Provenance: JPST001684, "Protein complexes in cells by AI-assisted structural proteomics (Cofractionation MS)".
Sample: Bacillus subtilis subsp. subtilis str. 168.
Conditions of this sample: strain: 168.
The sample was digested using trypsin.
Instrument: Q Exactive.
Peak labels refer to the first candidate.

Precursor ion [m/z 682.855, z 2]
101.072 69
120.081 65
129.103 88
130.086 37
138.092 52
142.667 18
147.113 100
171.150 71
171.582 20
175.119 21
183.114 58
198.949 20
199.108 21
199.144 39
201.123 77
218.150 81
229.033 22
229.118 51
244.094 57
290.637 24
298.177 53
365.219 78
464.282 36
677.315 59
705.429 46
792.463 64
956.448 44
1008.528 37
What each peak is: 147.113 (y1 +K), 218.150 (y2 +A), 365.219 (y3 +F), 464.282 (y4 +V), 705.429 (y7 +GAI), 792.463 (y8 +S), 1008.528 (y10 +DT), 229.118 (b2 +LD), 129.103 (y1-H2O), 130.086 (y1-NH3), 201.123 (a2), 244.094 (int(DQ)), 101.072 (imm Q), 120.081 (imm F)
Suggested sequence: LDQDTSGAIVFAK
Confidence in the match: confident, 99%
Modifications: none; Chemical formula: C60H97N15O21; Calculated mass: 1363.6983 Da; Cleavages seen: 8 of 12; Protein: Uncharacterized RNA pseudouridine synthase YhcT (yhcT, P54604); Organism: Bacillus subtilis; Measured neutral mass: 1363.695 Da